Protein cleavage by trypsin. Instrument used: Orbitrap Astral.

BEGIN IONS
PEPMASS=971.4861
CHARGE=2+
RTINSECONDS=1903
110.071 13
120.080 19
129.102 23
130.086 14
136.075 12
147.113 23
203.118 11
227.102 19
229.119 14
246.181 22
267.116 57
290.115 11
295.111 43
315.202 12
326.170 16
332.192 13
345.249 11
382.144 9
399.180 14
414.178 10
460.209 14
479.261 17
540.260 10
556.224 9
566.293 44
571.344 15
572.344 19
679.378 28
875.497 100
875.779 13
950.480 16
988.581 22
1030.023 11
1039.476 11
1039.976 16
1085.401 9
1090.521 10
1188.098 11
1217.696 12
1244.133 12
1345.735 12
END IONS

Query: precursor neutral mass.
1940.958 Da; that is (m/z − 1.00728) times 2.

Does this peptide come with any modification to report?
Yes, it has oxidation on M1.

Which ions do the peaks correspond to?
{"147.113": "y1", "332.192": "y3", "479.261": "y4", "566.293": "y5", "679.378": "y6", "875.497": "y8", "988.581": "y9", "1345.735": "y12", "295.111": "b2", "382.144": "b3", "129.102": "y1-H2O", "130.086": "y1-NH3", "267.116": "a2", "229.119": "internal DL", "120.080": "imm. F"}

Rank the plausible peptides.
M(+15.99)FSNTEDLLPVISFNAK
Confidence in the match: 0.99

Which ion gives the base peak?
Ion y8 is the peak at m/z 875.497: the last 8 residues (PVISFNAK), charge 1+.

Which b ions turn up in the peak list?
b2 and b3.

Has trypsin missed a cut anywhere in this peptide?
There are none.

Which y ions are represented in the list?
y1, y3, y4, y5, y6, y8, y9 and y12.